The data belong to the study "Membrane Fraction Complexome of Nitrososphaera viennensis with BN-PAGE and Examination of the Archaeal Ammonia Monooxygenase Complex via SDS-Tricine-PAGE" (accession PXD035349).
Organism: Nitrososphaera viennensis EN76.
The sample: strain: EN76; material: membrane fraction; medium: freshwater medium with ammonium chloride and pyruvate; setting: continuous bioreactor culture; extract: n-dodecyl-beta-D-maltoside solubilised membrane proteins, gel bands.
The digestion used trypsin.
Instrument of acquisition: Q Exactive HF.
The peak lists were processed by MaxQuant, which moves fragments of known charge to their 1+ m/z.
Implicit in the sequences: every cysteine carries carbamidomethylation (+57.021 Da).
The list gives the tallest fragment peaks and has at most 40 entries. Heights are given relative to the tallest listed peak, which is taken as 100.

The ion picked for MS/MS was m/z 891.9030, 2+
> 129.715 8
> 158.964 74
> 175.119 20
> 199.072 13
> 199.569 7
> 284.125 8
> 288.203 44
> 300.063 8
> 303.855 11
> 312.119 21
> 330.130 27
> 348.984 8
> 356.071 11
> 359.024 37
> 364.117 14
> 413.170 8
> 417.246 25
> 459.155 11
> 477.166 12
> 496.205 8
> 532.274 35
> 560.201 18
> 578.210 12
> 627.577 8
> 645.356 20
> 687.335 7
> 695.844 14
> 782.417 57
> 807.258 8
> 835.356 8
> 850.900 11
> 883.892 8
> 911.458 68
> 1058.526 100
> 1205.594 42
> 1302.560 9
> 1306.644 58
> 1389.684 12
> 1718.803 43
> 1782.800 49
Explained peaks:
175.119,y1
288.203,y2
312.119,b3-H2O
330.130,b3
364.117,int SEM[+15.9949]
413.170,b4-CH4SO
417.246,y3
459.155,b4-H2O
477.166,b4
532.274,y4
560.201,b5-H2O
578.210,b5
645.356,y5
782.417,y6
911.458,y7
1058.526,y8
1205.594,y9
1302.560,b11-CH4SO
1306.644,y10
1389.684,y11-CH4SO
1782.800,parent
Candidate sequences:
1) [+42.0106]-ASEM[+15.9949]TFFEHIDELR (confidence 99%)
Elemental formula: C78H115N19O27S
Intensity explained: 69%
Backbone bonds with an ion: 11 of 13
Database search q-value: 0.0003
Protein match: Sec-independent protein translocase protein TatC (tatC, A0A060HQH9)
Location: 2-15
Order not shown by the fragments: A1-E3